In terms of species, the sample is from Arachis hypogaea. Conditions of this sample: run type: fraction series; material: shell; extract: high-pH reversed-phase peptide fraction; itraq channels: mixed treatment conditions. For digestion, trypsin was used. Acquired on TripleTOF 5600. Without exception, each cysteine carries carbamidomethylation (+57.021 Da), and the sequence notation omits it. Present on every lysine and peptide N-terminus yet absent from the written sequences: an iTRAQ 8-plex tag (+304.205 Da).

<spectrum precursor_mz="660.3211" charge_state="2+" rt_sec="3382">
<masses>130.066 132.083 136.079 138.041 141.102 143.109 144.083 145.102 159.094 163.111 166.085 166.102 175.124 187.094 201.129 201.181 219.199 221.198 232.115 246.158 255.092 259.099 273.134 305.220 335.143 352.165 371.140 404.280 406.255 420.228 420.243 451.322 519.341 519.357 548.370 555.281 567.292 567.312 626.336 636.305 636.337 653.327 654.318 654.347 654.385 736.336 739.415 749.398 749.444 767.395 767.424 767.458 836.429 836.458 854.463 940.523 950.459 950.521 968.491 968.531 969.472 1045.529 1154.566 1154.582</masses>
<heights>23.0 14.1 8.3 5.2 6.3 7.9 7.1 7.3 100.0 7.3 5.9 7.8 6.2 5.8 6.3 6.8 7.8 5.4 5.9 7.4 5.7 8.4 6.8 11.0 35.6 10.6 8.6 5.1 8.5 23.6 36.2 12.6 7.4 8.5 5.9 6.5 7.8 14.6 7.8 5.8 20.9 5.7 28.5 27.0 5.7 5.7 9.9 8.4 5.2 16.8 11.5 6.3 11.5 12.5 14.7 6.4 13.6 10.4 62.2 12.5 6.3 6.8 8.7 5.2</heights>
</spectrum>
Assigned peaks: 166.085 = y(1), 352.165 = y(2), 420.243 = b(1), 567.312 = b(2), 654.347 = b(3), 767.424 = b(4), 854.463 = b(5), 968.491 = b(6), 1154.582 = b(7), 736.336 = y(6)-NH3, 636.337 = b(3)-H2O, 836.458 = b(5)-H2O, 626.336 = a(3), 159.094 = immonium W
Sequence: DFSISNWF
Confidence: 0.99
Not ruled out: -
Modifications: only the fixed ones | Molecular formula: C56[13C]7H86N13[15N]O17 | Calculated mass: 1318.6501 Da | Mass error: -17.0 ppm | Backbone bonds with an ion: 7 of 7 | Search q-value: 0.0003 | Source protein: Plastid transcriptionally active 6 (Ahy_A08g038189, A0A445BSV8) | Species: Arachis hypogaea | Observed mass: 1318.628 Da | Order not fixed by the main ion series: none